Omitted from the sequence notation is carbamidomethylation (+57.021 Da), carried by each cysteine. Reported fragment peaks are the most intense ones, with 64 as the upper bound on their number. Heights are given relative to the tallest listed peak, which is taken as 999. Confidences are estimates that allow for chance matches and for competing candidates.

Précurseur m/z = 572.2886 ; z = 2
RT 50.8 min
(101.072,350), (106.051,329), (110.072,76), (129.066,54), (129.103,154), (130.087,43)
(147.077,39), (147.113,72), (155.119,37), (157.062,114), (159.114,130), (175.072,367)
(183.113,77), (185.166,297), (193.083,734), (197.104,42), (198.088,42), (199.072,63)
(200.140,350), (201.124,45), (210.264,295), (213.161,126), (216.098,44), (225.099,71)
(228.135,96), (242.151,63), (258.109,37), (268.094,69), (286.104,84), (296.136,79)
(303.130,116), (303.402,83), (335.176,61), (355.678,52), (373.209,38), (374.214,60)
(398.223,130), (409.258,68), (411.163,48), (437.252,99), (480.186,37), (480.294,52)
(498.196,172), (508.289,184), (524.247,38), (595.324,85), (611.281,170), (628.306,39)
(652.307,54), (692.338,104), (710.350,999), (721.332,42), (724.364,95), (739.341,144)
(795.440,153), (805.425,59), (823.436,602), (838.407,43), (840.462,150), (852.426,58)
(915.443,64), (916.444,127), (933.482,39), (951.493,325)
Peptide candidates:
- VISHASDLQSS (firm)
Modifications: none
Chemical formula: C47H78N14O19
Cleavages seen: 8 of 10
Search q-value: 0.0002
Source protein: Pyruvate carboxylase (Pcb, Q0E9E2)
Position in protein: 431-441
Protein's organism: Drosophila melanogaster
Measured neutral mass: 1142.563 Da
Residues the ladder does not order: V1-I2, S3-H4
What each peak is:
101.072	imm(Q)
106.051	y1
110.072	imm(H)
175.072	y2-H2O
183.113	internal IS-H2O
185.166	a2
193.083	y2
197.104	internal SH-CO
198.088	internal QS-H2O
201.124	internal IS
213.161	b2
216.098	internal QS
225.099	internal SH
242.151	internal LQ
296.136	internal SHA
303.130	y3-H2O
355.678	b7++
409.258	a4
411.163	internal HASD
437.252	b4
480.294	a5
508.289	b5
595.324	b6
692.338	b7-H2O
710.350	b7
795.440	a8
805.425	b8-H2O
823.436	b8
933.482	b9-H2O
951.493	b9

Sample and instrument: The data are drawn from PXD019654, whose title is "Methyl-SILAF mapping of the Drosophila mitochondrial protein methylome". The biological source of the sample is Drosophila melanogaster. The sample was digested using trypsin. Fragmentation type: HCD.